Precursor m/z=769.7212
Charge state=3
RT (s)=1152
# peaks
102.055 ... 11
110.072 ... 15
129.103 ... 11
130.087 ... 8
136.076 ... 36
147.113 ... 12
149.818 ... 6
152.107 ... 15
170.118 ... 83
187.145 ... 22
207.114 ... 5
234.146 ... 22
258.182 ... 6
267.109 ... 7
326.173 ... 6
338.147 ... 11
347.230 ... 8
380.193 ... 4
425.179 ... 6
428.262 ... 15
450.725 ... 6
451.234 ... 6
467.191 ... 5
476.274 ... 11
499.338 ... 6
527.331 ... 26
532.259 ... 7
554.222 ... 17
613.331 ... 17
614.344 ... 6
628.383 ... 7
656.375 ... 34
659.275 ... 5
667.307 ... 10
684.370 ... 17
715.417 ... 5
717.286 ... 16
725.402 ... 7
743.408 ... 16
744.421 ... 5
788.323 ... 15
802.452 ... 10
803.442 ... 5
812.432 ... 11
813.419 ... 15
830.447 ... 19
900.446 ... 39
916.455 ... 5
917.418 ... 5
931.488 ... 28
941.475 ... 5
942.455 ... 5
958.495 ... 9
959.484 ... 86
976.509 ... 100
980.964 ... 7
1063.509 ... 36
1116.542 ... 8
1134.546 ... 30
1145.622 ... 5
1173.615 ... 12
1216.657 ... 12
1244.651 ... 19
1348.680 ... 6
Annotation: y(1) +K 147.113, y(2) +S 234.146, y(3) +I 347.230, y(4) +E 476.274, y(5) +H 613.331, y(6) +A 684.370, y(7) +E 813.419, y(8) +S 900.446, y(8)++ 450.725, y(9) +Y 1063.509, y(9)++ 532.259, y(10) +A 1134.546, y(11) +K[hydroxyisobutyryl] 1348.680, b(4) 428.262, b(5) +V 527.331, b(6) +E 656.375, b(7) +S 743.408, b(8) +S 830.447, b(9) +E 959.484, b(10) +K[hydroxyisobutyryl] 1173.615, b(11) +A 1244.651, b(16)++ 916.455, b(17)++ +E 980.964, y(1)-H2O 129.103, y(1)-NH3 130.087, y(10)-H2O 1116.542, b(7)-H2O 725.402, b(8)-H2O 812.432, b(9)-H2O 941.475, b(9)-NH3 942.455, a(5) 499.338, a(6) 628.383, a(7) 715.417, a(9) 931.488, a(10) 1145.622, a(11) 1216.657, int. HE 267.109, int. EAH 338.147, int. HEI 380.193, int. SEAH 425.179, int. AHEI 451.234, int. EAHE 467.191, E immonium 102.055, H immonium 110.072, Y immonium 136.076
Top hit: RATVVESSEK[hydroxyisobutyryl]AYSEAHEISK, probability 0.90
Modifications: hydroxyisobutyrylation on K10
Elemental formula: C98H159N27O37
Calculated mass: 2306.1390 Da
Mass error: +1.2 ppm
Intensity explained: 66%
Bonds covered: 16 of 19
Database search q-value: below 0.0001
Protein: 14-3-3 protein gamma (Ywhag, P61982)
Species: Mus musculus
Observed mass: 2306.142 Da

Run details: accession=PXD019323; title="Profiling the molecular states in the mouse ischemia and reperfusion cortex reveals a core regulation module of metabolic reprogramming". Derived from Mus musculus. Digestion of the proteins employed trypsin. Spectra from Q Exactive Plus, fragmentation method HCD.